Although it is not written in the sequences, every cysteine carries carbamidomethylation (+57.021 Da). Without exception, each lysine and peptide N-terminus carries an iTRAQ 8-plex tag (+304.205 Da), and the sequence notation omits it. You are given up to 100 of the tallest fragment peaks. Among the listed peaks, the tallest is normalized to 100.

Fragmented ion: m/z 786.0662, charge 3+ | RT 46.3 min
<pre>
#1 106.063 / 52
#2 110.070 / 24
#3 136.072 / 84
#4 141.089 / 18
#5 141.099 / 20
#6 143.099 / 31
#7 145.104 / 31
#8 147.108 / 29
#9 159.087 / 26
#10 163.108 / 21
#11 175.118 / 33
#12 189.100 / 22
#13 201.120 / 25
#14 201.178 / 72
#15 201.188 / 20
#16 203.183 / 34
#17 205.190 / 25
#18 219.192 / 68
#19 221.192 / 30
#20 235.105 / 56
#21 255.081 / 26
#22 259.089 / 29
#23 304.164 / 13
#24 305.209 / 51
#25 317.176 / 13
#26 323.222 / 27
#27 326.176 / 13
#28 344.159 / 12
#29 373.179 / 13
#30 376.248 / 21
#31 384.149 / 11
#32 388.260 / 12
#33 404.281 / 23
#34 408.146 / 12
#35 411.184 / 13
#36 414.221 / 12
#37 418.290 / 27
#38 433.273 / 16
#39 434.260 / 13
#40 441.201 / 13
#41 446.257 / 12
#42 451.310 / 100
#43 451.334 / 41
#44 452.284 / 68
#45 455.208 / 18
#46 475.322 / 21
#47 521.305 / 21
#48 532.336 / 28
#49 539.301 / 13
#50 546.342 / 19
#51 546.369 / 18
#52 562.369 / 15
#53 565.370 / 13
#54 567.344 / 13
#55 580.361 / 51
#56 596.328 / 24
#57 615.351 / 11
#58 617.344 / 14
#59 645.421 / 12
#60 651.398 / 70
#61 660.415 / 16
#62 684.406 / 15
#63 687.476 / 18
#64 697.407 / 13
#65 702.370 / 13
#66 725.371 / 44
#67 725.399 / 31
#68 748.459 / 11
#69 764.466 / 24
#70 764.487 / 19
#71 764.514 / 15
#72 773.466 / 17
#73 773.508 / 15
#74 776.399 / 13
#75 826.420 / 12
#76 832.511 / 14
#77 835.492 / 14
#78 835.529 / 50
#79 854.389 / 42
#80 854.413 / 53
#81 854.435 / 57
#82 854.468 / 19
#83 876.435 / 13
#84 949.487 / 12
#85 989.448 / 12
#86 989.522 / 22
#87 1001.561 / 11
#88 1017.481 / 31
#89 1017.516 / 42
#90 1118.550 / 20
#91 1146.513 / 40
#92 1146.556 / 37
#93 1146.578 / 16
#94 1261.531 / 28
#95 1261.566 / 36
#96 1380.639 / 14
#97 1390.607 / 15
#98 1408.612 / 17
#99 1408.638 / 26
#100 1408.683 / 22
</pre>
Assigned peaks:
y1: 451.310
y3: 651.398
b1: 452.284
b5: 854.413
cleaved tag: 305.209
y2: 580.361
y5: 835.529
b4: 725.371
b7: 1146.513
b8: 1261.566
b6: 1017.481
b3: 596.328
b2-H2O: 521.305
y4: 764.487
b9: 1408.612
b9-H2O: 1390.607
a5: 826.420
Sequence: FSGEEYEN[+0.9840]FIALAEK
Match confidence: 95%
Also possible: none close
Modified residues: deamidation on N8
Intensity explained: 27%
Backbone bonds with an ion: 13 of 14
Source protein: Protein disulfide-isomerase (Ahy_A07g033739, A0A445C9Y8)
Protein positions: 175-189
Species: Arachis hypogaea
Observed mass: 2355.177 Da

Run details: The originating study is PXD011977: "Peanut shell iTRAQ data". Sample origin: Arachis hypogaea. Sample conditions: run type: fraction series; material: shell; extract: high-pH reversed-phase peptide fraction; itraq channels: mixed treatment conditions. Protease used: trypsin. These spectra were measured on TripleTOF 5600.